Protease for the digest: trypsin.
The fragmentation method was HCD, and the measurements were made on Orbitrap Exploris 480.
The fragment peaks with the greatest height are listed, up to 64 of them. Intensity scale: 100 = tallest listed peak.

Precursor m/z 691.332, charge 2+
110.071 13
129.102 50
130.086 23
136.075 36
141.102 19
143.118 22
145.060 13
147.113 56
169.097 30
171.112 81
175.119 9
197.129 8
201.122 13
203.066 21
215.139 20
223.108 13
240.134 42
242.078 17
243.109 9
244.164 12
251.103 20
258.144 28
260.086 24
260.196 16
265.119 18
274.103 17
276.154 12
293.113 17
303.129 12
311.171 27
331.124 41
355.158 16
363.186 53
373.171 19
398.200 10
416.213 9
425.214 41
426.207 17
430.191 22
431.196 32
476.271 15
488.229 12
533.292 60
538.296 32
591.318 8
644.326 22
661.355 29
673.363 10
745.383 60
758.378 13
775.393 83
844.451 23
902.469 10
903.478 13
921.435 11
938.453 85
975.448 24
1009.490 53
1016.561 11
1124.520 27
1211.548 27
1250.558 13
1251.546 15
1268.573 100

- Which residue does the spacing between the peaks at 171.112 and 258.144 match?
  Observed difference: 87.032. Matching residue: serine (S). Residue mass: 87.032.

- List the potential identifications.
  IGSDAYNQGLSEK, probability 0.99

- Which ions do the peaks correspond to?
  y1-H2O = 129.102 | y1-NH3 = 130.086 | imm Y = 136.075 | a2 = 143.118 | int GS = 145.060 | y1 = 147.113 | b2 = 171.112 | int LS = 201.122 | int SD = 203.066 | b3-H2O = 240.134 | int GSD-H2O = 242.078 | int NQ = 243.109 | b3 = 258.144 | int GSD = 260.086 | int SDA = 274.103 | y2 = 276.154 | int GSDA = 331.124 | b4-H2O = 355.158 | y3 = 363.186 | b4 = 373.171 | y4 = 476.271 | y5 = 533.292 | y6-NH3 = 644.326 | y6 = 661.355 | y7 = 775.393 | y8-NH3 = 921.435 | y8 = 938.453 | y9 = 1009.490 | y10 = 1124.520 | y11 = 1211.548 | y12-H2O = 1250.558 | y12-NH3 = 1251.546 | y12 = 1268.573

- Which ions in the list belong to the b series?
  b2, b3 and b4.

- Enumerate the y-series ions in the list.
  y1, y2, y3, y4, y5, y6, y7, y8, y9, y10, y11 and y12.